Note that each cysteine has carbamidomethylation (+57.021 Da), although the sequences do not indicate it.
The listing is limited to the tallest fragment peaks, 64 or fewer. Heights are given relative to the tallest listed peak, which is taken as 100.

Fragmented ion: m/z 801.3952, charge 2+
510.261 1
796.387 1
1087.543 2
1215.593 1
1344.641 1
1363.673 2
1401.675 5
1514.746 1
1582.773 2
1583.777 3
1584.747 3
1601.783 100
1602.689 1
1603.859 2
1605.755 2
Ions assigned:
  510.261 y4
  796.387 y7
  1087.543 y9
  1215.593 y10
  1344.641 y11
  1401.675 y12
  1514.746 y13
  1601.783 precursor
Candidate: SLGEQYKNTAYAEK
Probability correct: 90%
Mods: none
Formula: C70H108N18O25
Mass error: +1.6 ppm
Protein's organism: Chryseobacterium nematophagum
Measured neutral mass: 1600.776 Da
Residues the ladder does not order: Y6-K7, N8-A10, Y11-K14

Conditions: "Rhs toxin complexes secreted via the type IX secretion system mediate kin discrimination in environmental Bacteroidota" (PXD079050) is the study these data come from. In terms of species, the sample is from Chryseobacterium nematophagum. Recorded for this sample: material: culture supernatant (secreted proteins); time: overnight culture; extract: TCA precipitation. Protease for the digest: trypsin. The measurements were made on timsTOF HT.